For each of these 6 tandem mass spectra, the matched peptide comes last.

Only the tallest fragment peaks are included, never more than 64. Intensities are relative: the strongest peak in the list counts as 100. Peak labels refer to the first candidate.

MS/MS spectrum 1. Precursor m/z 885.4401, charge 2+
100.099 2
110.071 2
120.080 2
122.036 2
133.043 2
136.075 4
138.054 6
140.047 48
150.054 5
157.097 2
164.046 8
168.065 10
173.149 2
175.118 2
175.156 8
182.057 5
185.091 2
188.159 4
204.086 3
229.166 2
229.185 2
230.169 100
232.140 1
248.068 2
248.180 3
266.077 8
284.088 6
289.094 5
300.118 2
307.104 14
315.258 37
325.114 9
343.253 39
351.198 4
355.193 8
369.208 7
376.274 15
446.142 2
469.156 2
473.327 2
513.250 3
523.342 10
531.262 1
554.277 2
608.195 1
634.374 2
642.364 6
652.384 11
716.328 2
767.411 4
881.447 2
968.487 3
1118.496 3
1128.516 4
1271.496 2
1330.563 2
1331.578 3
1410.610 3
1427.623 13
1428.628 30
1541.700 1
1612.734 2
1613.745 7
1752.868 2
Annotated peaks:
y1 +K[+229.1629]: 376.274
y2 +F: 523.342
y3 +E: 652.384
y4 +D: 767.411
y5 +N: 881.447
y6 +S: 968.487
y7 +C[+57.0215]: 1128.516
y9 +SD: 1330.563
y10 +P: 1427.623
b1 +[+229.1629]-I: 343.253
b4 +PSD: 642.364
b8: 1118.496
y3-H2O: 634.374
y10-NH3: 1410.610
a1: 315.258
PSD internal: 300.118
imm F: 120.080
imm C(cam): 133.043
whole tag: 230.169
Possible sequences:
#1 [+229.1629]-IPSDC[+57.0215]SNDEFK[+229.1629], 99%

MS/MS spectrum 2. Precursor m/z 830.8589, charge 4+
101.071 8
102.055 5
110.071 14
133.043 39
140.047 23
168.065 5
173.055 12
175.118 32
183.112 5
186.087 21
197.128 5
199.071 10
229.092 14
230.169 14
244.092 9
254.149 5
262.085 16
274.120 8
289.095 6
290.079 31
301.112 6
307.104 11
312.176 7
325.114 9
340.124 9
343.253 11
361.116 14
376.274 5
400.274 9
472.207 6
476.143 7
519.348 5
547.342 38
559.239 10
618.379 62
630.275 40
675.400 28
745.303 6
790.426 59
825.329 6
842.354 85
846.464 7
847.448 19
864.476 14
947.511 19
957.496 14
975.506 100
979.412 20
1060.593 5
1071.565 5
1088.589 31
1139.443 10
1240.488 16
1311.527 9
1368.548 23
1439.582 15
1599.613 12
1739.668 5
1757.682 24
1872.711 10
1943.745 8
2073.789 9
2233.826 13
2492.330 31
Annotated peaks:
y1 +R: 175.118
y2 +H: 312.176
y3 +C[+57.0215]: 472.207
y4 +S: 559.239
y5 +A: 630.275
y6 +D: 745.303
y7 +P: 842.354
y8 +H: 979.412
y9 +C[+57.0215]: 1139.443
y10 +T: 1240.488
y11 +A: 1311.527
y12 +G: 1368.548
y13 +A: 1439.582
y14 +C[+57.0215]: 1599.613
y16 +GT: 1757.682
y17 +D: 1872.711
y18 +A: 1943.745
y22³⁺: 825.329
b1 +[+229.1629]-L: 343.253
b2 +G: 400.274
b3 +F: 547.342
b4 +A: 618.379
b5 +G: 675.400
b6 +D: 790.426
b7 +G: 847.448
b8 +Q: 975.506
b9 +I: 1088.589
y16-H2O: 1739.668
b8-H2O: 957.496
b9-NH3: 1071.565
a3: 519.348
a8: 947.511
a9: 1060.593
GD internal: 173.055
GQ internal: 186.087
AGD internal: 244.092
TC[+57.0215] internal: 262.085
IC[+57.0215] internal: 274.120
C[+57.0215]AG internal: 289.095
C[+57.0215]E internal: 290.079
DGQ internal: 301.112
C[+57.0215]EA internal: 361.116
C[+57.0215]EAD internal: 476.143
imm Q: 101.071
imm E: 102.055
imm H: 110.071
imm C(cam): 133.043
whole tag: 230.169
Possible sequences:
#1 [+229.1629]-LGFAGDGQIC[+57.0215]EADGTC[+57.0215]AGATC[+57.0215]HPDASC[+57.0215]HR, 99%

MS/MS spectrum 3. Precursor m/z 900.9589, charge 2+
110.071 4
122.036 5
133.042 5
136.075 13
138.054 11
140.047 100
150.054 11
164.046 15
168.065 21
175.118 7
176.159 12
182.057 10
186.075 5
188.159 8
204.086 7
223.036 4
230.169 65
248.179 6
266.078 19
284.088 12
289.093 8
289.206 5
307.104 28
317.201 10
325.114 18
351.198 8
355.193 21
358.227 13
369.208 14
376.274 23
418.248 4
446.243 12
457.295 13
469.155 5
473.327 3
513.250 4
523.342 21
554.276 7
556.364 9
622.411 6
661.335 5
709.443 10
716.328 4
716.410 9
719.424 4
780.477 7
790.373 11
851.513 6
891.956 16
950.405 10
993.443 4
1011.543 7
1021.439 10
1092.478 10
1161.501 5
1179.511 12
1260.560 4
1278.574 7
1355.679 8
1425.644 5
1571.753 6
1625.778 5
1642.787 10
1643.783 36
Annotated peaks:
y1 +K[+229.1629]: 376.274
y2 +F: 523.342
y3 +V: 622.411
y4 +S: 709.443
y5 +A: 780.477
y6 +A: 851.513
y7 +C[+57.0215]: 1011.543
y11: 1355.679
b1 +[+229.1629]-S: 317.201
b2 +E: 446.243
b5 +GGT: 661.335
b6 +E: 790.373
b7 +C[+57.0215]: 950.405
b8 +A: 1021.439
b9 +A: 1092.478
b10 +S: 1179.511
b11 +V: 1278.574
b12 +F: 1425.644
b10-H2O: 1161.501
b11-H2O: 1260.560
a1: 289.206
a2: 418.248
a8: 993.443
p-H2O²⁺: 891.956
imm C(cam): 133.042
whole tag: 230.169
Possible sequences:
#1 [+229.1629]-SEGGTEC[+57.0215]AASVFK[+229.1629], 99%

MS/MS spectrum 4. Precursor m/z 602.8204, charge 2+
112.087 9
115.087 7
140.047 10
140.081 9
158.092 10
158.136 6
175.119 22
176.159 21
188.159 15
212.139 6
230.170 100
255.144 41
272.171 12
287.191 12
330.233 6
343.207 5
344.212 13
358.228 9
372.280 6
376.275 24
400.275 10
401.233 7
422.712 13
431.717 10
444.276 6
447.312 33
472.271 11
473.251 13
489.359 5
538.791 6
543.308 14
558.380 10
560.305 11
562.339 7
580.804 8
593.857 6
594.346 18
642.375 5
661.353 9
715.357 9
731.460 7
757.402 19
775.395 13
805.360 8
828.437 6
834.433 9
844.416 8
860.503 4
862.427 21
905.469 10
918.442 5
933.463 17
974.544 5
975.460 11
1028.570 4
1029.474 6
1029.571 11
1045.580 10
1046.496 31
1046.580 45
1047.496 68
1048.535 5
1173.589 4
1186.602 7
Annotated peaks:
y1 +R: 175.119
y2 +P: 272.171
y3 +A: 343.207
y7: 805.360
y8 +L: 918.442
b1 +[+229.1629]-G: 287.191
b2 +L: 400.275
b3 +C[+57.0215]: 560.305
b4 +T: 661.353
b5 +N: 775.395
b6 +S: 862.427
b7 +A: 933.463
y1-NH3: 158.092
y2-NH3: 255.144
b6-H2O: 844.416
a2: 372.280
a6: 834.433
a7: 905.469
imm R-NH3: 112.087
whole tag: 230.170
Possible sequences:
#1 [+229.1629]-GLC[+57.0215]TNSAPR, 99%

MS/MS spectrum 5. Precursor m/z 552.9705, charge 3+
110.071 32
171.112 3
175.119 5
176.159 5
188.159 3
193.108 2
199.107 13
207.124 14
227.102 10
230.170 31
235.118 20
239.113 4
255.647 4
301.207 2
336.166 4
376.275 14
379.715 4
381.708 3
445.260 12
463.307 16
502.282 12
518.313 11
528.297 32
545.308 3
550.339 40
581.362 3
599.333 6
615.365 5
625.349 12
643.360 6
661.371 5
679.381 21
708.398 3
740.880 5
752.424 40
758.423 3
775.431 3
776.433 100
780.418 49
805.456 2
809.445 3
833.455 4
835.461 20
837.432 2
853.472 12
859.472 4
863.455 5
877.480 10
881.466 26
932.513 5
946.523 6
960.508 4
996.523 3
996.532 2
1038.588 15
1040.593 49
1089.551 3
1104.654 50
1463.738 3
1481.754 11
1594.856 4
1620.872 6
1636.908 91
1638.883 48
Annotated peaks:
y1 +K[+229.1629]: 376.275
y2 +S: 463.307
y3 +S: 550.339
y4 +E: 679.381
y5 +P: 776.433
y6 +T: 877.480
b3 +[+229.1629]-GGT: 445.260
b5 +TP: 643.360
b6 +H: 780.418
b7 +T: 881.466
y4-H2O: 661.371
y5-H2O: 758.423
y5-H2O²⁺: 379.715
y6-H2O: 859.472
y7-H2O: 996.532
b4-H2O: 528.297
b5-H2O: 625.349
b6-H2O²⁺: 381.708
b7-H2O: 863.455
b8-H2O: 960.508
b9-H2O: 1089.551
a5: 615.365
a6: 752.424
a7: 853.472
TP-CO internal: 171.112
TP internal: 199.107
PH-CO internal: 207.124
PE internal: 227.102
PH internal: 235.118
HT internal: 239.113
TPH internal: 336.166
imm H: 110.071
whole tag: 230.170
Possible sequences:
#1 [+229.1629]-GGTTPHTPESSK[+229.1629], 99%

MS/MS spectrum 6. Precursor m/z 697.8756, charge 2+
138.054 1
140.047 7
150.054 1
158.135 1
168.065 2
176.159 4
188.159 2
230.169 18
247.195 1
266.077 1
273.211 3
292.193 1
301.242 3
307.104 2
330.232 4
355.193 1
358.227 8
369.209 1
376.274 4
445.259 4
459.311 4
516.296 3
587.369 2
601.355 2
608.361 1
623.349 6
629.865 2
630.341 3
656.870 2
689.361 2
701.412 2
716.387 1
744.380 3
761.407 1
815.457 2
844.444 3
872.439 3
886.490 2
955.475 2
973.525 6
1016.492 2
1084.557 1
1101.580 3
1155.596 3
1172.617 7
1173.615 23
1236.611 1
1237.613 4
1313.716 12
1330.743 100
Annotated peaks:
y1 +K[+229.1629]: 376.274
b1 +[+229.1629]-Q: 358.227
b2 +S: 445.259
b3 +A: 516.296
b4 +N: 630.341
b5 +N: 744.380
b6 +Q: 872.439
y2-CH4SO: 459.311
y3-CH4SO: 587.369
y4-CH4SO: 701.412
y5-CH4SO: 815.457
y6-CH4SO: 886.490
y7-CH4SO: 973.525
b7-CH4SO: 955.475
a1: 330.232
a5: 716.387
a6: 844.444
p-NH3²⁺: 689.361
whole tag: 230.169
Possible sequences:
#1 [+229.1629]-QSANNQM[+15.9949]K[+229.1629], 90%

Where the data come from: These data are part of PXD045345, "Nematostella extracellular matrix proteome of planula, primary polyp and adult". The sample was taken from Nematostella vectensis. Proteins were cut into peptides with trypsin. The spectra were recorded on Q Exactive.